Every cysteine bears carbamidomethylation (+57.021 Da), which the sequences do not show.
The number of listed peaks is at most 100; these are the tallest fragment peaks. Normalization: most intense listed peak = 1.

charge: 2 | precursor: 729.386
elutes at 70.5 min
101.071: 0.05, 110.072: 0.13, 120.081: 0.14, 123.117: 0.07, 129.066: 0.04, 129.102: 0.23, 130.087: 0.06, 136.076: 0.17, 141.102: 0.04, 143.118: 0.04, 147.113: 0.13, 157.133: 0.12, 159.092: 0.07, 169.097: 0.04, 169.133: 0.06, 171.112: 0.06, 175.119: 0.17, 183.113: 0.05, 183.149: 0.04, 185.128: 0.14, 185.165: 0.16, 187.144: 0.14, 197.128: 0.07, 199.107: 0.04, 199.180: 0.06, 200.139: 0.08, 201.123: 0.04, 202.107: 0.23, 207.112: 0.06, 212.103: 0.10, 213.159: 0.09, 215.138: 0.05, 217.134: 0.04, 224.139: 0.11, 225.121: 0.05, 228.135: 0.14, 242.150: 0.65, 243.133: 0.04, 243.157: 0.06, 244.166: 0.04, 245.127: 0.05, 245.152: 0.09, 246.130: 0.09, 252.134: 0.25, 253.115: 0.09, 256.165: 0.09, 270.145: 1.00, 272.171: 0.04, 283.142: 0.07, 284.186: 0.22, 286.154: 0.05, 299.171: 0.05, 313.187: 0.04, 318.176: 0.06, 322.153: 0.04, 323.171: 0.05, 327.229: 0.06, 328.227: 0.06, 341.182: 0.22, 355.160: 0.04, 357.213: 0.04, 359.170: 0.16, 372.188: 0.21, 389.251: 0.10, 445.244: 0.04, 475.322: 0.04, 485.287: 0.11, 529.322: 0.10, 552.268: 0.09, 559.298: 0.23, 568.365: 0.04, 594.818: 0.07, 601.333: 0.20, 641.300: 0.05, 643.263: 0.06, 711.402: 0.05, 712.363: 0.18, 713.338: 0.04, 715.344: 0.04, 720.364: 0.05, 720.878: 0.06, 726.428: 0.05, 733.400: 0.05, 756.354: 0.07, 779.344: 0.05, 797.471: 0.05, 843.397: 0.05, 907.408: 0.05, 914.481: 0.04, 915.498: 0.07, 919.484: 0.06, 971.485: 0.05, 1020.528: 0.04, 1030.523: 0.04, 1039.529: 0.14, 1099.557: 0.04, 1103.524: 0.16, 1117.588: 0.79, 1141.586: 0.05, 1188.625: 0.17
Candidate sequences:
  [+42.0106]-NLAPTWEELSKK - 30%
  something else - 70%
Precursor neutral mass: 1456.757 Da
Ions assigned: 147.113: y1 | 475.322: y4 | 919.484: y7 | 1020.528: y8 | 1117.588: y9 | 559.298: y9++ | 1188.625: y10 | 594.818: y10++ | 270.145: b2 | 341.182: b3 | 129.102: y1-H2O | 130.087: y1-NH3 | 252.134: b2-H2O | 253.115: b2-NH3 | 323.171: b3-H2O | 129.066: a1 | 242.150: a2 | 313.187: a3 | 720.878: parent-NH3++ | 756.354: int(PTWEEL) | 159.092: imm W

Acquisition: Biological source: Mus musculus. Experimental condition: strain: C57BL/6; material: jejunum enterocytes. The proteins underwent trypsin digestion. Fragment ions were generated by HCD.